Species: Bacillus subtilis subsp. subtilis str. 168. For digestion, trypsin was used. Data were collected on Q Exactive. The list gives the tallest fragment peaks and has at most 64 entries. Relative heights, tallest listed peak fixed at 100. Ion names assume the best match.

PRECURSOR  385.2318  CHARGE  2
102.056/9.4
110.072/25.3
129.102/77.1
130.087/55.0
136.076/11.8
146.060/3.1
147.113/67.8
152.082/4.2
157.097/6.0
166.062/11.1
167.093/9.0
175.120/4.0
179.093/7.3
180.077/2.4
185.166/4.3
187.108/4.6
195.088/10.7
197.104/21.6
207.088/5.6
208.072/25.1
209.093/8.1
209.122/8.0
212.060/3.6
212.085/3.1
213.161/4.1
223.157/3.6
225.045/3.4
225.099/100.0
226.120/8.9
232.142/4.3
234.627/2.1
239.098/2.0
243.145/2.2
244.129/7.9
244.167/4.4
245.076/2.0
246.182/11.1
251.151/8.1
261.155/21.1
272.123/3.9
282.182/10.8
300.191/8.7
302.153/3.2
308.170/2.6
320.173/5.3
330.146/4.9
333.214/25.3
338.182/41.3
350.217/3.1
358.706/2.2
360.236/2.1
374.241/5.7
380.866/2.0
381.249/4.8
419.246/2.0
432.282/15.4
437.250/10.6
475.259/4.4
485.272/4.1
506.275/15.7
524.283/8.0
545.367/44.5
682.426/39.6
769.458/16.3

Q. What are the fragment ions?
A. 147.11 y1; 246.18 y2; 333.21 y3; 432.28 y4; 545.37 y5; 682.43 y6; 225.10 b2; 338.18 b3; 437.25 b4; 524.28 b5; 129.10 y1-H2O; 130.09 y1-NH3; 207.09 b2-H2O; 320.17 b3-H2O; 506.28 b5-H2O; 197.10 a2; 769.46 precursor; 185.17 internal LV-CO; 187.11 internal VS; 213.16 internal LV; 223.16 internal HL-CO; 251.15 internal HL; 282.18 internal LVS-H2O; 300.19 internal LVS; 350.22 internal HLV; 110.07 imm H

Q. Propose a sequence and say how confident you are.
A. SHLVSVK
Probability correct: 99%
Alternatives: none

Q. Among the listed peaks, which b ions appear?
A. b2, b3, b4 and b5.